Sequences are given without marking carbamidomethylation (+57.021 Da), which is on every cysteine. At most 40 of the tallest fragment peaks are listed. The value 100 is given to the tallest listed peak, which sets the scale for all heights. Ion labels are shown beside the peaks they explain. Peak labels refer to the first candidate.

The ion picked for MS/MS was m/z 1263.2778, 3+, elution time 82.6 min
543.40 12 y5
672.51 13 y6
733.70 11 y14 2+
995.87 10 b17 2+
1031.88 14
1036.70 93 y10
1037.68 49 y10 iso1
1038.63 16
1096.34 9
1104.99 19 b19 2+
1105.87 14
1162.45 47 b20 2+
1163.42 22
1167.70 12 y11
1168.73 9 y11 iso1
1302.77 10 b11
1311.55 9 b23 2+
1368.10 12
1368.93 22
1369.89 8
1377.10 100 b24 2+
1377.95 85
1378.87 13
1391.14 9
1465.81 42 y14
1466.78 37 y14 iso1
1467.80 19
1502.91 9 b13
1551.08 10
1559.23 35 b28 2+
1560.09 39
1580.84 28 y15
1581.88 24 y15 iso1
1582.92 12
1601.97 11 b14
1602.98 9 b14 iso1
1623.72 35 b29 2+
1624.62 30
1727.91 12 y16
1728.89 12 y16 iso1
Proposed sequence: LVLNRNPANYFAEVEQMAFDPSNMPPGIEPSPDK (high)
Modified residues: none
Chemical formula: C168H255N43O53S2
Matched intensity: 66%
Bonds covered: 11 of 33
Organism: Rattus norvegicus
Measured neutral mass: 3786.812 Da

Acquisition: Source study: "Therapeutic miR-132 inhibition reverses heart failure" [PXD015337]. Sample: Rattus norvegicus. Recorded for this sample: material: neonatal rat cardiomyocytes, membrane protein fraction. Protease used: trypsin. Recorded on Orbitrap Fusion Lumos. MS2 resolution: low (0.5 m/z tolerance).